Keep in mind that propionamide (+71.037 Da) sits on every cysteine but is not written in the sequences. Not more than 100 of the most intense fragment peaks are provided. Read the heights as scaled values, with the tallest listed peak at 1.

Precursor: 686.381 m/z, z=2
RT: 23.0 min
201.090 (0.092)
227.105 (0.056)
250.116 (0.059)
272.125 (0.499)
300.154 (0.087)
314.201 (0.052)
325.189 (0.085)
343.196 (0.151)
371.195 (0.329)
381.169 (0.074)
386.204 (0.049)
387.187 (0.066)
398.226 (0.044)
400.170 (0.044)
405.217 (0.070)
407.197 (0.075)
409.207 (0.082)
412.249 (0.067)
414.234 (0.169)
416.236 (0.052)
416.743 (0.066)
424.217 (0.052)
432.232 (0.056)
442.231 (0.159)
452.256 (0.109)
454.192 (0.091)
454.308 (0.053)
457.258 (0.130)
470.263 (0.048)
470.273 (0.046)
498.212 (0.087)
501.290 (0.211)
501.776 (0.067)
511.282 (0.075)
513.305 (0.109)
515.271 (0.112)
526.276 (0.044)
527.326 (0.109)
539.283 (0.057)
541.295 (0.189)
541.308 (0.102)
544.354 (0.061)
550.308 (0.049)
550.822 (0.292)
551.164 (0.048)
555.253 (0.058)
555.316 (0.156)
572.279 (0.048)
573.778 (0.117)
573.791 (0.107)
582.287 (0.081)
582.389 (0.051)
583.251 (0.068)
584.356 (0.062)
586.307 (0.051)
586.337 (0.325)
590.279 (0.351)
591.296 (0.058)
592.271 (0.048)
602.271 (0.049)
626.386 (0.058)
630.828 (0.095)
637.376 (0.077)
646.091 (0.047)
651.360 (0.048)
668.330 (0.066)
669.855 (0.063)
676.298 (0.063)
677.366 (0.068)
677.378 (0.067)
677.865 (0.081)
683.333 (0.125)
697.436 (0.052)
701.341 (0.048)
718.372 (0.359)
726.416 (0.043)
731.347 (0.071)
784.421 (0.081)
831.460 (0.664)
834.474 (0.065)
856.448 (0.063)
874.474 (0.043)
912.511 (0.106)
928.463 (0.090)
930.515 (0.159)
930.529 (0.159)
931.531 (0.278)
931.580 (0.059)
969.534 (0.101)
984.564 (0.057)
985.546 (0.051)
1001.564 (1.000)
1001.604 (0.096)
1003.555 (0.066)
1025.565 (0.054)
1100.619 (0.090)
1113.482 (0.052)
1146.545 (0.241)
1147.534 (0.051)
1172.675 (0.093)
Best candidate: AEAVAVLKGEQEK (99%)
Modified residues: none; Calculated mass: 1370.7405 Da; Explained intensity: 51%; Backbone bonds with an ion: 7 of 12; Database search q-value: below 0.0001; Source protein: Microtubule-associated protein 2 (MAP2, P11137); Location: 100-112; Species: Homo sapiens; Order taken from the database: A1-E2, G9-K13
Matched peaks: y9 (1001.564) | y7 (831.460) | b3 (272.125) | y6 (718.372) | y5 (590.279) | b4 (371.195) | y11^2 (586.337) | y10^2 (550.822) | y9^2 (501.290) | b6 (541.295) | a5 (414.234) | b5 (442.231) | y8 (930.529) | y8-NH3^2 (457.258) | a6 (513.305) | y8-H2O (912.511) | b2 (201.090) | y10 (1100.619) | internal EAV (300.154) | precursor-NH3^2 (677.865) | precursor-H2O^2 (677.378) | y3-NH3 (387.187) | y7^2 (416.236) | b5-H2O (424.217) | y3-H2O (386.204) | y5-H2O (572.279) | y6-NH3 (701.341)

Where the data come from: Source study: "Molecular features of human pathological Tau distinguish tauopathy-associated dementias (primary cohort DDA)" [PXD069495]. Material from Homo sapiens was analysed. Experimental condition: material: cerebral cortex; clinical group: chronic traumatic encephalopathy; extract: sarkosyl-insoluble fraction. Proteolysis was carried out with trypsin. What were the spectra measured on? timsTOF Pro.